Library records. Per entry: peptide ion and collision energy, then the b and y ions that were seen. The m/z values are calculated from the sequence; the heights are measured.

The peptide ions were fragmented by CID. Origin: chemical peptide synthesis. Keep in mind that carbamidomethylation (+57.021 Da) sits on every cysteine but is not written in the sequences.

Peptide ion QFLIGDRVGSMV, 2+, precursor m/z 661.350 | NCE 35
249.1267	72	y(2)
276.1343	107	b(2)
336.1588	21	y(3)
382.1920	4	y(7)²⁺
389.2183	220	b(3)
393.1802	47	y(4)
465.2638	12	b(8)²⁺
467.2448	77	y(9)²⁺
492.2487	84	y(5)
502.3024	148	b(4)
523.7868	69	y(10)²⁺
537.2905	132	b(10)²⁺
559.3239	57	b(5)
597.3210	46	y(11)²⁺
602.8108	398	b(11)²⁺
648.3497	83	y(6)
674.3508	26	b(6)
763.3767	112	y(7)
820.3982	999	y(8)
830.4519	59	b(7)
929.5203	165	b(8)
933.4822	391	y(9)
986.5418	57	b(9)
1046.5663	241	y(10)
1073.5739	216	b(10)
1193.6348	12	y(11)
1204.6143	4	b(11)

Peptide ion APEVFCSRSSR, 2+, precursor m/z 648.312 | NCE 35
262.1510	41	y(2)
296.6617	15	y(5)²⁺
298.1397	183	b(3)
349.1830	140	y(3)
376.6770	13	y(6)²⁺
397.2082	95	b(4)
450.2112	79	y(7)²⁺
474.2238	31	b(8)²⁺
499.7455	999	y(8)²⁺
505.2841	186	y(4)
544.2766	62	b(5)
561.2559	49	b(10)²⁺
564.2667	348	y(9)²⁺
592.3162	111	y(5)
612.7932	253	y(10)²⁺
704.3073	37	b(6)
752.3468	70	y(6)
791.3392	28	b(7)
899.4152	107	y(7)
947.4404	132	b(8)
998.4836	43	y(8)
1034.4724	103	b(9)
1121.5044	184	b(10)
1127.5262	17	y(9)
1224.5790	2	y(10)

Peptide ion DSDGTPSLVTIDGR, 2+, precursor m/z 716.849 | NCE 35
203.0663	2	b(2)
232.1404	19	y(2)
318.0932	10	b(3)
347.1674	55	y(3)
375.1147	12	b(4)
387.2294	2	y(7)²⁺
460.2514	32	y(4)
476.1623	246	b(5)
479.2718	38	y(9)²⁺
529.7957	16	y(10)²⁺
558.3064	5	y(11)²⁺
561.2991	230	y(5)
573.2151	4	b(6)
615.8199	26	y(12)²⁺
659.3359	8	y(13)²⁺
660.2471	140	b(7)
660.3675	140	y(6)
773.3312	62	b(8)
773.4516	62	y(7)
860.4836	19	y(8)
872.3996	118	b(9)
957.5364	999	y(9)
973.4473	25	b(10)
1058.5841	30	y(10)
1086.5314	38	b(11)
1115.6055	28	y(11)
1201.5583	22	b(12)
1230.6324	4	y(12)
1258.5797	2	b(13)

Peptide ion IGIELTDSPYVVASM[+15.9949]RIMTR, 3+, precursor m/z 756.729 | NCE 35
276.1666	5	y(2)
284.1969	27	b(3)
407.2071	5	y(3)
412.2175	7	y(6)²⁺
413.2395	154	b(4)
491.2520	6	y(8)²⁺
520.2912	13	y(4)
526.3235	62	b(5)
540.7863	28	y(9)²⁺
590.3205	20	y(10)²⁺
627.3712	65	b(6)
676.3923	17	y(5)
720.3785	146	y(12)²⁺
742.3981	101	b(7)
763.8945	122	y(13)²⁺
821.4080	446	y(14)²⁺
823.4277	20	y(6)
829.4302	30	b(8)
871.9318	999	y(15)²⁺
874.9480	22	b(16)²⁺
926.4829	16	b(9)
928.4739	597	y(16)²⁺
931.4901	20	b(17)²⁺
981.4968	13	y(8)
997.0103	18	b(18)²⁺
1047.5342	16	b(19)²⁺
1049.5372	41	y(18)²⁺
1078.0480	35	y(19)²⁺
1080.5652	6	y(9)
1089.5463	2	b(10)
1179.6337	3	y(10)
1188.6146	8	b(11)
1287.6831	7	b(12)
1342.6970	1	y(11)
1358.7202	4	b(13)
1439.7498	3	y(12)

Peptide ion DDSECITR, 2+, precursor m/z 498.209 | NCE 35
175.1190	175	y(1)
231.0612	424	b(2)
275.1443	15	y(4)²⁺
276.1666	666	y(2)
318.0932	129	b(3)
339.6656	15	y(5)²⁺
383.1816	355	y(6)²⁺
389.2507	334	y(3)
440.6951	99	y(7)²⁺
447.1358	181	b(4)
549.2814	880	y(4)
607.1664	118	b(5)
678.3239	336	y(5)
720.2505	269	b(6)
765.3560	999	y(6)
821.2982	165	b(7)
880.3829	3	y(7)

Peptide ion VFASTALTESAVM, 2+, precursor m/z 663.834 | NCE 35
247.1441	209	b(2)
249.1267	140	y(2)
318.1812	57	b(3)
320.1638	99	y(3)
405.2133	61	b(4)
407.1959	203	y(4)
506.2609	81	b(5)
536.2385	231	y(5)
577.2980	150	b(6)
637.2861	999	y(6)
690.3821	649	b(7)
750.3702	162	y(7)
791.4298	178	b(8)
821.4073	122	y(8)
920.4724	432	b(9)
922.4550	60	y(9)
1007.5044	140	b(10)
1009.4871	110	y(10)
1078.5415	377	b(11)
1080.5242	79	y(11)
1177.6100	770	b(12)
1227.5925	6	y(12)

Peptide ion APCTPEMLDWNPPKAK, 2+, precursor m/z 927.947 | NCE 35
329.1278	54	b(3)
346.2449	10	y(3)
430.1755	145	b(4)
443.2976	80	y(4)
478.2534	2	y(8)²⁺
527.2283	7	b(5)
540.3504	769	y(5)
600.3157	9	y(10)²⁺
654.3933	147	y(6)
656.2708	65	b(6)
713.3634	271	y(12)²⁺
763.8872	130	y(13)²⁺
787.3113	62	b(7)
819.3762	18	b(14)²⁺
840.4727	828	y(7)
843.9025	487	y(14)²⁺
854.8947	218	b(15)²⁺
892.4290	415	y(15)²⁺
900.3954	311	b(8)
955.4996	255	y(8)
1015.4223	545	b(9)
1068.5836	180	y(9)
1199.6241	139	y(10)
1201.5016	104	b(10)
1315.5446	416	b(11)
1328.6667	42	y(11)
1412.5973	28	b(12)
1425.7195	999	y(12)
1509.6501	15	b(13)
1526.7672	200	y(13)
1637.7451	35	b(14)
1686.7979	58	y(14)
1708.7822	6	b(15)

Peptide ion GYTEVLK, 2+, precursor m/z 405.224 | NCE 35
147.1128	40	y(1)
221.0921	299	b(2)
260.1969	31	y(2)
295.1814	8	y(5)²⁺
322.1397	40	b(3)
359.2653	14	y(3)
376.7131	16	y(6)²⁺
451.1823	5	b(4)
488.3079	72	y(4)
550.2507	26	b(5)
589.3555	999	y(5)
663.3348	94	b(6)

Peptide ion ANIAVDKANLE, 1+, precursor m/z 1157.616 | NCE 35
370.2085	31	b(4)
375.1874	2	y(3)
446.2245	3	y(4)
469.2769	92	b(5)
574.3195	156	y(5)
584.3038	69	b(6)
689.3464	213	y(6)
712.3988	215	b(7)
783.4359	470	b(8)
788.4149	120	y(7)
859.4520	84	y(8)
897.4789	376	b(9)
972.5360	60	y(9)
1010.5629	999	b(10)
1086.5790	7	y(10)

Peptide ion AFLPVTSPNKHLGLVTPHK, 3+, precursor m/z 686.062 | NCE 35
191.1159	1	y(3)²⁺
219.1128	53	b(2)
284.1717	11	y(2)
291.1739	1	y(5)²⁺
332.1969	42	b(3)
376.2267	4	y(7)²⁺
381.2245	24	y(3)
429.2496	9	b(4)
432.7687	13	y(8)²⁺
482.2722	27	y(4)
501.2982	16	y(9)²⁺
528.2979	17	b(10)²⁺
528.3181	17	b(5)
565.3456	17	y(10)²⁺
581.3406	28	y(5)
596.8273	57	b(11)²⁺
622.3671	71	y(11)²⁺
629.3657	33	b(6)
653.3693	189	b(12)²⁺
670.8935	54	y(12)²⁺
694.4246	10	y(6)
714.4095	44	y(13)²⁺
716.3978	8	b(7)
738.4221	42	b(14)²⁺
751.4461	129	y(7)
764.9333	116	y(14)²⁺
787.9563	18	b(15)²⁺
813.4505	6	b(8)
814.4676	48	y(15)²⁺
838.4802	21	b(16)²⁺
862.9940	999	y(16)²⁺
864.5302	90	y(8)
887.0065	8	b(17)²⁺
919.5359	79	y(17)²⁺
927.4935	10	b(9)
955.5359	80	b(18)²⁺
1001.5891	14	y(9)
1055.5884	9	b(10)
1129.6841	6	y(10)
1192.6473	4	b(11)
1243.7269	8	y(11)
1305.7313	1	b(12)
1340.7798	2	y(12)

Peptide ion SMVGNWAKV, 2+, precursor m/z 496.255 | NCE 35
219.0798	401	b(2)
246.1812	156	y(2)
252.1525	26	y(4)²⁺
317.2183	163	y(3)
318.1482	157	b(3)
375.1697	41	b(4)
387.2189	254	y(7)²⁺
437.7156	484	b(8)²⁺
452.7391	62	y(8)²⁺
489.2126	48	b(5)
503.2976	28	y(4)
617.3406	74	y(5)
674.3621	513	y(6)
675.2919	200	b(6)
746.3290	179	b(7)
773.4304	999	y(7)
874.4240	285	b(8)
904.4709	3	y(8)